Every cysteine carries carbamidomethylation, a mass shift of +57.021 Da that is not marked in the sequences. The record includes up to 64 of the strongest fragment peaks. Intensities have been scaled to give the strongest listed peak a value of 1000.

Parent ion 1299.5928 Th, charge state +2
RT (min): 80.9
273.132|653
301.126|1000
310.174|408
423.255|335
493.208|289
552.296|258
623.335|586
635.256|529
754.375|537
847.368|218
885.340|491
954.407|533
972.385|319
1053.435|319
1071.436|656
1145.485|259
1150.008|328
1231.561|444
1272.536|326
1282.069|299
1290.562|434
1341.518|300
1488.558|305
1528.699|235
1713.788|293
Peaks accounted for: y2 +YK 310.174, y3 +I 423.255, y4 +E 552.296, y5 +A 623.335, y6 +M 754.375, y15 1713.788, b2 +HY 301.126, b5 +GYN 635.256, b7 +SY 885.340, b8 +S 972.385, b9 +V 1071.436, b11 +SN 1272.536, b9-H2O 1053.435, b12-H2O 1341.518, a2 273.132, precursor-H2O(2+) 1290.562
Suggested sequence: HYGYNSYSVSNSEKDIMAEIYK
Confidence: 99%
Modified residues: none
Cleavages seen: 11 of 21
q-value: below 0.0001
Observed mass: 2597.171 Da

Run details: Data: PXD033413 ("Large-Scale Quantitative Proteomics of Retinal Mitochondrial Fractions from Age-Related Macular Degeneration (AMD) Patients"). The sample analysed here came from Homo sapiens. The sample: material: retinal pigment epithelium, organelle-enriched fraction; clinical group: early AMD (Minnesota Grading System stage 2). Proteins were cut into peptides with trypsin. These spectra were measured on Orbitrap Fusion Lumos.